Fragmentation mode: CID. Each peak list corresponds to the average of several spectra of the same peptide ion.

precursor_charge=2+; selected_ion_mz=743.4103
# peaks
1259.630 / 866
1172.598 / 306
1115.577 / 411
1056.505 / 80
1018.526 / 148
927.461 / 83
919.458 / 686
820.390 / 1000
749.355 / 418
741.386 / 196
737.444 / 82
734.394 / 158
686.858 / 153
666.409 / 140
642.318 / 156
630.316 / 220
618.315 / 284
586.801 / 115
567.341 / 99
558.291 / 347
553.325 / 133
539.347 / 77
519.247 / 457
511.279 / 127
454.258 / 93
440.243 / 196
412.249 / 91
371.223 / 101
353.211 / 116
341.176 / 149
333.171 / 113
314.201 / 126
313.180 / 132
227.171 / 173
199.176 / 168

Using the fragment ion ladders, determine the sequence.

The 2+ precursor at m/z 743.4103 corresponds to a neutral mass of 1484.806 Da.

y ladder, read from the C-terminal end, beginning with water plus a proton (19.018):
y? 333.171: +314.153 = a mass that would fit Q + W
y? 519.247: +186.076 = W
y? 618.315: +99.068 = V
y? 749.355: +131.040 = M
y? 820.390: +71.035 = A
y? 919.458: +99.068 = V
y? 1018.526: +99.068 = V
y? 1115.577: +97.051 = P
y? 1172.598: +57.021 = G
y? 1259.630: +87.032 = S
Spacing between the final y ion and MH+: 226.18 = maybe L/I + L/I

Starting from a proton (1.007), the b series reads from the N-terminus:
b2 227.171: +226.164 = maybe L/I + L/I
b3 314.201: +87.030 = S
b4 371.223: +57.022 = G
b6 567.341: +196.118 = a mass that would fit P + V
b7 666.409: +99.068 = V
b8 737.444: +71.035 = A

These steps get as far as [226.164 Da]SGPVVAMVW[314.153 Da], leaving the gaps open.

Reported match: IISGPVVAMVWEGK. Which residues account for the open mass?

226.164 = II (calculated 226.168)
314.153 = EGK (calculated 314.159)
Whole peptide: calculated 1484.806 Da, measured 1484.806.

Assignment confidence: high, 99%
Interpreted peaks:
199.176 a2
227.171 b2
314.201 b3
333.171 y3
341.176 int(SGPV)
353.211 b4-H2O
371.223 b4
519.247 y4
539.347 a6
558.291 y10++
567.341 b6
586.801 y11++
618.315 y5
630.316 y12++
666.409 b7
686.858 y13++
734.394 precursor-H2O++
737.444 b8
749.355 y6
820.390 y7
919.458 y8
1018.526 y9
1115.577 y10
1172.598 y11
1259.630 y12